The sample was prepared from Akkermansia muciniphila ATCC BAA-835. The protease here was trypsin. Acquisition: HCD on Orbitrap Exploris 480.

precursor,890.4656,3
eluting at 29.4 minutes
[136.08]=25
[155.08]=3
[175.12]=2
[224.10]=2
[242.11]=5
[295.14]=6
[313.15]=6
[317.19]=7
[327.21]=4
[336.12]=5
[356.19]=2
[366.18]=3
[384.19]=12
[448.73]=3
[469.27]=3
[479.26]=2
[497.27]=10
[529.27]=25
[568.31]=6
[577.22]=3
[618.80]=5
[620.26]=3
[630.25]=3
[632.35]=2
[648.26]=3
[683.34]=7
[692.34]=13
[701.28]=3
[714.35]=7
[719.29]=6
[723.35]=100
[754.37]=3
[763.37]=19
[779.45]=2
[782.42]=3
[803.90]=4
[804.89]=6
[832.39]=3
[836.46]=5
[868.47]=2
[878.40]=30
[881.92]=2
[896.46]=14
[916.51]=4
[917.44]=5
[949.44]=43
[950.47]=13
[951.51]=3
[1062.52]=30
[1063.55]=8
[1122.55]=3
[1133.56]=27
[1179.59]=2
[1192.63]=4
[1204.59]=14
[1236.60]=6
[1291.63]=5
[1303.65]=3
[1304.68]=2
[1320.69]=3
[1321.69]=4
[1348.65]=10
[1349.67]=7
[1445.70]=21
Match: AVRPTEQNPEGGIQEINGPIHISNV (fairly high)
Monoisotopic mass: 2668.3569 Da; Precursor error: +6.8 ppm; Cleavages seen: 11 of 24; Specificity: one end was not made by the enzyme; Residues the ladder does not order: A1-R3, P4-Q7, P9-E10, I16-N17, P19-V25
Matched peaks:
327.21,b3
448.73,b8++
618.80,b12++
779.45,y7
782.42,b7
803.90,b15++
836.46,y8
868.47,a8
896.46,b8
917.44,b17++
1122.55,b10
1179.59,b11
1192.63,y11
1236.60,b12
1303.65,y12-NH3
1320.69,y12
1321.69,a13
1349.67,b13